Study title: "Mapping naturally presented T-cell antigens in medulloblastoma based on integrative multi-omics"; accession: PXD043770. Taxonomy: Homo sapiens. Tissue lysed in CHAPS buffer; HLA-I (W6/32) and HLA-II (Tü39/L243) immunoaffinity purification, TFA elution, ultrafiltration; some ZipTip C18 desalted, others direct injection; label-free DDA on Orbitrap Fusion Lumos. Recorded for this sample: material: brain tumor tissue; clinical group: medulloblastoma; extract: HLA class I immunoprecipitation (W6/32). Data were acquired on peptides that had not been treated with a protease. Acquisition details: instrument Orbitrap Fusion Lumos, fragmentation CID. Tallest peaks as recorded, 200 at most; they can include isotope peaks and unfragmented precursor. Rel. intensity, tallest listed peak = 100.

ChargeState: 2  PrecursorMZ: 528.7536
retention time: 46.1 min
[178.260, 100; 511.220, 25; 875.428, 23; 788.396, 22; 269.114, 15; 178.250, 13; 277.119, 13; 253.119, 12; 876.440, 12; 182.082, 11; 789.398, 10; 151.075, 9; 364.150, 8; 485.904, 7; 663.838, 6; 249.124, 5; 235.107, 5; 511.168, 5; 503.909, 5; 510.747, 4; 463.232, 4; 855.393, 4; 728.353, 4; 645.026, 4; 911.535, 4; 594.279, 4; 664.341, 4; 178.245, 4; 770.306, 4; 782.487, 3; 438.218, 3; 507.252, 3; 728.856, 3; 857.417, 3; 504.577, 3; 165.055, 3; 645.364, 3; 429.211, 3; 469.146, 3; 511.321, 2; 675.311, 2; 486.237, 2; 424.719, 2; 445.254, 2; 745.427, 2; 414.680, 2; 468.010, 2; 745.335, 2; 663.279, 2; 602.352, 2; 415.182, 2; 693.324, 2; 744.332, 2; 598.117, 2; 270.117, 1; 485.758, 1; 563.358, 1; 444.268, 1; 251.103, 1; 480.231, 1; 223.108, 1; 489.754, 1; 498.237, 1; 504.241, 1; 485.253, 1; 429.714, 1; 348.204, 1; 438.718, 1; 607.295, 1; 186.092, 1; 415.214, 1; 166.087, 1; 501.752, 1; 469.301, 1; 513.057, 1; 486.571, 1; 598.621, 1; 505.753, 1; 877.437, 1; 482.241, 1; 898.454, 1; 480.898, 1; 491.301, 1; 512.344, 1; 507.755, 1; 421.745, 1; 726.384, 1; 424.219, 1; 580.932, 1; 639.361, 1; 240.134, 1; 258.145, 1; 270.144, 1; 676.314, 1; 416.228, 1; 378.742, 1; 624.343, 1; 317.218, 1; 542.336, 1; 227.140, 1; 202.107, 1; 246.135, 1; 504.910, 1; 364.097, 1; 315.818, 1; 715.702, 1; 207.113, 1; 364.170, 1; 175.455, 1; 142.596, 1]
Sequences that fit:
#1 LPHDPDLSY: 99%
Modified residues: none; Chemical formula: C48H69N11O16; Calculated mass: 1055.4924 Da; Mass error: +0.3 ppm; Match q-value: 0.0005; Taxon: Homo sapiens; Residues the ladder does not order: L1-H3, P5-D6
Annotated peaks: [(182.082, "y1"), (251.103, "y2-H2O"), (269.114, "y2"), (270.117, "y2 M+1"), (348.204, "b3"), (414.680, "y7-H2O^2"), (415.182, "y7-H2O^2 M+1"), (429.211, "b8-H2O^2"), (429.714, "b8-H2O^2 M+1"), (438.218, "b8^2"), (438.718, "b8^2 M+1"), (463.232, "b4"), (594.279, "y5"), (675.311, "b6"), (676.314, "b6 M+1"), (788.396, "b7"), (789.398, "b7 M+1"), (857.417, "b8-H2O"), (875.428, "b8")]